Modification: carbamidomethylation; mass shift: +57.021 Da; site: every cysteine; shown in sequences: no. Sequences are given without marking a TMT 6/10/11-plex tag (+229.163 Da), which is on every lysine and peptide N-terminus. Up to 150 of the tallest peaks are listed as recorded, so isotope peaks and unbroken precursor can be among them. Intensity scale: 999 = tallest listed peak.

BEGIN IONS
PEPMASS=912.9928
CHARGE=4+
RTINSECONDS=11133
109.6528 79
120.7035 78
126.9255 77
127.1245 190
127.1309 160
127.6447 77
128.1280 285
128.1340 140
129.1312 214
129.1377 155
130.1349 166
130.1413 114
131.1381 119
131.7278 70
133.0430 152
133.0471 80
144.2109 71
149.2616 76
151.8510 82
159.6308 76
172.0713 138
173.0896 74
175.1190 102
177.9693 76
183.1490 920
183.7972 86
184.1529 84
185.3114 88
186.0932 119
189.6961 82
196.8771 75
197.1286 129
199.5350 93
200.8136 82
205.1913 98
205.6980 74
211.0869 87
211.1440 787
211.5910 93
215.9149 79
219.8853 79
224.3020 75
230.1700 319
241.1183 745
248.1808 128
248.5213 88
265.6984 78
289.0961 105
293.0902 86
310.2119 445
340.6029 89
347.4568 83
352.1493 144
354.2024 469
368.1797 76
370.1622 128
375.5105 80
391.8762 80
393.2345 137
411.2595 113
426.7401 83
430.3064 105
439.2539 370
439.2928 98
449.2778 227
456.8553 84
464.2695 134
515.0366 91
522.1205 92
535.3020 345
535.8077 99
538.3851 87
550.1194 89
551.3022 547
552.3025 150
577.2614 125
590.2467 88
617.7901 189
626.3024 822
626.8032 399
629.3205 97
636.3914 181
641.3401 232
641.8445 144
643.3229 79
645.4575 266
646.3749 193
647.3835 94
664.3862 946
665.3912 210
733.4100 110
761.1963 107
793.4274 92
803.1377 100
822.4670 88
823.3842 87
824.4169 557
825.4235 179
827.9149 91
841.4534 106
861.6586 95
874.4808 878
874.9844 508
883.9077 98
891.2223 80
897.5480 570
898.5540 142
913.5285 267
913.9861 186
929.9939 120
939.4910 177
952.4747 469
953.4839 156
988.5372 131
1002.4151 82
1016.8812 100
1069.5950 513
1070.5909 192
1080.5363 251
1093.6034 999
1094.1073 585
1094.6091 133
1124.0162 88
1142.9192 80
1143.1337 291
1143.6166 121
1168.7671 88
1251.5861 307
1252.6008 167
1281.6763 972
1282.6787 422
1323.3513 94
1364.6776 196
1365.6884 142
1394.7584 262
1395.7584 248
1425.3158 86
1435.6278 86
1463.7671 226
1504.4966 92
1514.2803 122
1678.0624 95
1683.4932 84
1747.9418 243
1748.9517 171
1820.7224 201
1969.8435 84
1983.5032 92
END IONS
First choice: YASICQQNGIVPIVEPE(me)ILPDGDHDLKR (85%)
Modifications: methylation on E17 | Molecular formula: C156[13C]8H264N40[15N]2O49S | Theoretical neutral mass: 3647.9387 Da | Precursor error: +0.9 ppm | Backbone bonds with an ion: 18 of 27 | Observed mass: 3647.942 Da | Stretches of unproven order: N8-G9, P12-I13, V14-E15, P16-I18, P20-D21, G22-D23, H24-D25, L26-K27
Assigned peaks: [(175.1190, "y1"), (645.4575, "y3"), (897.5480, "y5"), (449.2778, "y5^2"), (1069.5950, "y7"), (535.3020, "y7^2"), (1281.6763, "y9"), (641.3401, "y9^2"), (1394.7584, "y10"), (1747.9418, "y13"), (874.4808, "y13^2"), (988.5372, "y15^2"), (1093.6034, "y17^2"), (1143.1337, "y18^2"), (393.2345, "b1"), (464.2695, "b2"), (551.3022, "b3"), (664.3862, "b4"), (824.4169, "b5"), (952.4747, "b6"), (1080.5363, "b7"), (1251.5861, "b9"), (1364.6776, "b10"), (1463.7671, "b11"), (929.9939, "y14-H2O^2"), (646.3749, "b4-H2O"), (636.3914, "a4"), (172.0713, "NG internal"), (183.1490, "PI-CO internal"), (197.1286, "VP internal"), (211.1440, "PI internal"), (241.1183, "PE(me) internal"), (289.0961, "CQ internal"), (310.2119, "IVP internal"), (352.1493, "EPE(me)-H2O internal"), (354.2024, "PE(me)I internal"), (370.1622, "EPE(me) internal"), (439.2539, "PIVE internal"), (133.0430, "C(cam) immonium"), (230.1700, "intact tag"), (127.1245, "reporter ion"), (127.1309, "reporter ion"), (128.1280, "reporter ion"), (128.1340, "reporter ion"), (129.1312, "reporter ion"), (129.1377, "reporter ion"), (130.1349, "reporter ion"), (130.1413, "reporter ion"), (131.1381, "reporter ion"), (184.1529, "PI-CO internal isotope"), (535.8077, "y7^2 isotope"), (552.3025, "b3 isotope"), (641.8445, "y9^2 isotope"), (647.3835, "b4-H2O isotope"), (665.3912, "b4 isotope"), (825.4235, "b5 isotope"), (874.9844, "y13^2 isotope"), (898.5540, "y5 isotope"), (953.4839, "b6 isotope"), (1070.5909, "y7 isotope"), (1094.1073, "y17^2 isotope"), (1094.6091, "y17^2 2nd isotope"), (1143.6166, "y18^2 isotope"), (1252.6008, "b9 isotope"), (1282.6787, "y9 isotope"), (1365.6884, "b10 isotope"), (1395.7584, "y10 isotope"), (1748.9517, "y13 isotope")]

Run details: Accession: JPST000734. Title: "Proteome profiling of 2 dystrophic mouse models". Sampled organism(s): Mus musculus. Sample details: strain: C57BL/6 background; material: tibialis anterior muscle; health: mixed: healthy and Duchenne muscular dystrophy models; time: 16 weeks of age; multiplexed genotypes: wild type, mdx, mdx52 (3 mice each). The proteins had been digested by trypsin. Recorded with HCD fragmentation (instrument: Q Exactive).